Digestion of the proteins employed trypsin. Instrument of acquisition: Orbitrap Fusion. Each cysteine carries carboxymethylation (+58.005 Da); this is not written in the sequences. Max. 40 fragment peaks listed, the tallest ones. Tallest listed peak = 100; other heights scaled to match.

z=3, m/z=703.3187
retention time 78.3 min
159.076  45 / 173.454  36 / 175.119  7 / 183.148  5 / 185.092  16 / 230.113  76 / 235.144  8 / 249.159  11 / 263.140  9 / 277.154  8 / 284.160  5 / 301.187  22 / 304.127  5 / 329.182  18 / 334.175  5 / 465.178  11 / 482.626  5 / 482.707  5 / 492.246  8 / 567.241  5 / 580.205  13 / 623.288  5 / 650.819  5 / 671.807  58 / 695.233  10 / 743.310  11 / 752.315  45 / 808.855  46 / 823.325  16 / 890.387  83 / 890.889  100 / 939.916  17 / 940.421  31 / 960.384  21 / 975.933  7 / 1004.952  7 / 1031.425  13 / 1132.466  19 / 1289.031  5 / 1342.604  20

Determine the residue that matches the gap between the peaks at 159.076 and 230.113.
Subtraction gives 71.037, which matches the residue mass of alanine (A) (71.037).

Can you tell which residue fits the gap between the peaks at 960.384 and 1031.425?
They sit 71.041 apart, and that matches alanine (A) (residue mass 71.037).

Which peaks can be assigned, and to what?
175.119 → y1 +R
465.178 → y3 +CE
580.205 → y4 +D
695.233 → y5 +D
823.325 → y6 +K
960.384 → y7 +H
1031.425 → y8 +A
1132.466 → y9 +T
623.288 → y10²⁺ +L
1342.604 → y11 +P
671.807 → y11²⁺
752.315 → y12²⁺ +C
808.855 → y13²⁺ +L
890.387 → y14²⁺ +Y
939.916 → y15²⁺ +V
159.076 → b2 +TG
230.113 → b3 +A
329.182 → b4 +V
492.246 → b5 +Y
743.310 → y12-H2O²⁺
301.187 → a4
235.144 → VY-CO internal
249.159 → YL-CO internal
263.140 → VY internal
277.154 → YL internal
334.175 → AVY internal
890.889 → y14²⁺ M+1
940.421 → y15²⁺ M+1

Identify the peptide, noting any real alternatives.
- TGAVYLCPLTAHKDDCER, 0.99

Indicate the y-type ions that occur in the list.
y1, y3, y4, y5, y6, y7, y8, y9, y10, y11, y12, y13, y14 and y15.